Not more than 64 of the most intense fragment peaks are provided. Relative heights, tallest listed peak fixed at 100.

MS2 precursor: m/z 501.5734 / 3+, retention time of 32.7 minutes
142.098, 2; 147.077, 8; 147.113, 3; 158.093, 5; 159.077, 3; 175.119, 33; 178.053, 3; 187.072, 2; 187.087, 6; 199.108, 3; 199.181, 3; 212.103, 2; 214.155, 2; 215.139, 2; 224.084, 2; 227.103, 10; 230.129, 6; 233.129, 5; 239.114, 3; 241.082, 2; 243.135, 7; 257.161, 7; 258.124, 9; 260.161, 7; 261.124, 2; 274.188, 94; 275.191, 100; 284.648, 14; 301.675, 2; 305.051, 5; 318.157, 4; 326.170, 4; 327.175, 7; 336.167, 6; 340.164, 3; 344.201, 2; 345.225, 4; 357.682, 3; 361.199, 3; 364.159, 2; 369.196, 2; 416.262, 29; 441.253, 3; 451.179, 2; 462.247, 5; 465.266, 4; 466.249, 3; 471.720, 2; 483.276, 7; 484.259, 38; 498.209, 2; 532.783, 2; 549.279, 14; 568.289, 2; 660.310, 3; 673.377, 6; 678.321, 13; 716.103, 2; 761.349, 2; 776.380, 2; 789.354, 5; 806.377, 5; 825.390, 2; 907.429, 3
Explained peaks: 158.093 -> y_1-NH3, 175.119 -> y_1, 199.108 -> b_2, 318.157 -> b_3-H2O, 336.167 -> b_3, 340.164 -> b_6-H2O(2+), 361.199 -> y_2, 462.247 -> y_3, 549.279 -> y_4, 660.310 -> y_5-H2O, 678.321 -> y_5, 789.354 -> y_6-NH3, 806.377 -> y_6, 825.390 -> b_7, 907.429 -> y_7
Best candidate: PTHPYTQESTWR 99%
Modifications: none; Elemental formula: C67H95N19O21; Monoisotopic mass: 1501.6950 Da; Intensity explained: 19%; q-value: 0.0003

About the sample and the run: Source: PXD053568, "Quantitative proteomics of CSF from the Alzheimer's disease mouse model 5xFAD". In terms of species, the sample is from Mus musculus. The study tests how amyloid pathology in the 5xFAD Alzheimer's disease mouse model changes the cerebrospinal fluid proteome, using an improved CSF collection method. CSF from 7-month-old 5xFAD mice and wild-type littermates (n = 5 each) was analysed by label-free LC-MS/MS with both data-dependent and data-independent acquisition. Protease: trypsin. Instrument used: Q Exactive HF. Fragmentation used: HCD.